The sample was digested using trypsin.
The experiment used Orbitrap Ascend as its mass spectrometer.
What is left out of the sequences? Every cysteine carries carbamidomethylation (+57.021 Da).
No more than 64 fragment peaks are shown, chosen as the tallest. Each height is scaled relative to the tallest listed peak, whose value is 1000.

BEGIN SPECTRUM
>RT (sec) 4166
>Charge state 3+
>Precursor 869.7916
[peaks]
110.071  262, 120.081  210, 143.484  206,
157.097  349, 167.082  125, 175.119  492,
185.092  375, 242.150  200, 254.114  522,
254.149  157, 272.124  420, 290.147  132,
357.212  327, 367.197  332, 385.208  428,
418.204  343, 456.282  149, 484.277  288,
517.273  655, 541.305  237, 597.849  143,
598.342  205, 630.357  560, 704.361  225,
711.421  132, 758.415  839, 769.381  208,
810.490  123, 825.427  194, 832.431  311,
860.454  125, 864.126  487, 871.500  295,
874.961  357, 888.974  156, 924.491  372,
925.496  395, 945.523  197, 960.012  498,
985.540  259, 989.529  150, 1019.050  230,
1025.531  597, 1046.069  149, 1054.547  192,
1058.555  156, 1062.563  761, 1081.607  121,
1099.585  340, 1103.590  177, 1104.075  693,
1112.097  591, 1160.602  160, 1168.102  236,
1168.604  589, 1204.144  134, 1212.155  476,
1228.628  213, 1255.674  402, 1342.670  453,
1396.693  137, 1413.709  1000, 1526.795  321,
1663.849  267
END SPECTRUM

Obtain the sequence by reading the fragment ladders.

Precursor neutral mass is 2606.353 Da (m/z 869.7916, charge state 3+).

y series, reading in from the C-terminus, initial value water plus a proton (19.018):
y1 175.119: +156.101 = R
y2 290.147: +115.028 = D
y3 418.204: +128.057 = Q
y4 517.273: +99.069 = V
y5 630.357: +113.084 = L/I
y6 758.415: +128.058 = Q
y7 871.500: +113.085 = L/I
y8 985.540: +114.040 = N
y9 1099.585: +114.045 = N
y10 1228.628: +129.043 = E
y11 1342.670: +114.042 = N
y12 1413.709: +71.039 = A
y13 1526.795: +113.086 = L/I
y14 1663.849: +137.054 = H
Last y ion to whole peptide (MH+): 943.51 = a gap (residues unknown)

Series: b; read from: N-terminus; start: a proton (1.007):
b2 185.092: +184.085 = perhaps P + S (order unknown)
b3 272.124: +87.032 = S
b4 385.208: +113.084 = L/I
b5 484.277: +99.069 = V
b? 1081.607: +597.330 = a gap (residues unknown)

The complement of y 1663.849 lies 460.24 from b 484.277: a gap (residues unknown)

These steps get as far as <184.085>SLV<460.24>HLANENNLQLVQDR, leaving the gaps open. I and L are not distinguished.

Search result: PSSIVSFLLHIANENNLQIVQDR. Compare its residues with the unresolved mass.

184.085: PS, 184.085 by calculation
460.24: SFLL, 460.269 by calculation
The whole peptide comes to 2606.382 Da, against 2606.353 measured.

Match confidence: good
Peak annotations: 175.119 is y1, 290.147 is y2, 418.204 is y3, 517.273 is y4, 630.357 is y5, 758.415 is y6, 871.500 is y7, 985.540 is y8, 1099.585 is y9, 1228.628 is y10, 1342.670 is y11, 1413.709 is y12, 1526.795 is y13, 1663.849 is y14, 832.431 is y14^2, 888.974 is y15^2, 1019.050 is y17^2, 1062.563 is y18^2, 1112.097 is y19^2, 1212.155 is y21^2, 1255.674 is y22^2, 185.092 is b2, 272.124 is b3, 385.208 is b4, 484.277 is b5, 1081.607 is b10, 541.305 is b10^2, 597.849 is b11^2, 925.496 is b17^2, 989.529 is b18^2, 1046.069 is b19^2, 1396.693 is y12-NH3, 1103.590 is y19-NH3^2, 167.082 is b2-H2O, 254.114 is b3-H2O, 367.197 is b4-H2O, 157.097 is a2, 357.212 is a4, 456.282 is a5, 864.126 is precursor-NH3^3, 242.150 is int. LQ, 110.071 is H immonium, 120.081 is F immonium